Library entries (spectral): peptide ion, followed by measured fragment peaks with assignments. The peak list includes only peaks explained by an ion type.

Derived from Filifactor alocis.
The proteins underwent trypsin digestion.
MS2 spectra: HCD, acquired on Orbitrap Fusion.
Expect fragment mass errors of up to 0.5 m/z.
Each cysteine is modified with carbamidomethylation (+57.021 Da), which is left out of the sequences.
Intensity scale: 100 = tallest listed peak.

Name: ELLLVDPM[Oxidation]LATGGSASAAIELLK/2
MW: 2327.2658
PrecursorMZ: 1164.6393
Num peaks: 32
215.2 24 a2
243.1 48 b2
260.1 12 y2
328.3 10 a3
338.2 17 b3-H2O
356.1 79 b3
357.0 14 b3 M+1
373.2 11 y3
441.2 30 a4
451.2 19 b4-H2O
469.2 60 b4
470.3 15 b4 M+1
502.2 17 y4
540.2 15 a5
645.3 9 y14 2+
683.3 13 b6
686.4 16 y6
757.4 14 y7
823.7 100 y17 2+
844.5 18 y8
899.4 10 a8
1002.5 11 y10
1059.5 15 y11
1116.5 41 y12
1217.6 69 y13
1218.6 39 y13 M+1
1288.6 48 y14
1289.7 34 y14 M+1
1401.7 15 y15
1645.7 65 y17
1646.8 38 y17 M+1
1760.7 23 y18
P(correct): 99%

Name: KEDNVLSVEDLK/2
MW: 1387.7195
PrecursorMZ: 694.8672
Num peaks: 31
147.1 46 y1
240.0 29 b2-H2O
242.1 12 y2-H2O
260.1 100 y2
373.1 29 b3
375.2 14 y3
470.2 21 b4-NH3
504.2 18 y4
558.3 14 a5
586.3 25 b5
603.4 12 y5
686.0 45 p-H2O 2+
690.3 47 y6
691.3 10 y6 M+1
699.3 26 b6
786.3 13 b7
803.4 70 y7
804.3 25 y7 M+1
885.5 13 b8 or y8-NH3
902.5 20 y8
1014.4 15 b9
1016.4 28 y9
1017.5 15 y9 M+1
1129.4 78 b10
1130.5 39 b10 M+1
1131.4 45 y10
1132.4 24 y10 M+1
1242.5 13 b11
1243.4 11 b11 M+1
1260.4 55 y11
1261.4 20 y11 M+1
P(correct): 99%

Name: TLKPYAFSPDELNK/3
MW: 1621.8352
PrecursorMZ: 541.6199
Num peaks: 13
147.2 32 y1
187.1 41 a2
215.1 13 b2
261.1 28 y2
358.2 100 y6 2+
503.2 10 y4
625.5 16 b11 2+
674.3 57 b6
675.3 16 b6 M+1
715.3 81 y6
716.3 33 y6 M+1
802.3 38 y7
821.4 18 b7
P(correct): 99%

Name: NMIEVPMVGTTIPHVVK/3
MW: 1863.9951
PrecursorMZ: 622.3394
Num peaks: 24
147.1 11 y1
218.1 66 a2
229.1 50 y2-NH3 or b2-NH3
246.0 57 b2
328.1 15 y3-NH3
359.2 34 b3
488.2 17 b4
579.4 74 y5
580.3 36 y5 M+1
587.2 14 b5
639.9 100 y12 2+
689.6 15 y13 2+
692.3 10 y6
793.4 23 y7
894.5 23 y8
895.4 11 y8 M+1
933.4 10 y9-H2O
951.4 88 y9
952.4 36 y9 M+1
1033.5 12 y10-NH3
1050.5 57 y10
1181.6 12 y11
1278.7 31 y12
1279.6 15 y12 M+1
P(correct): 99%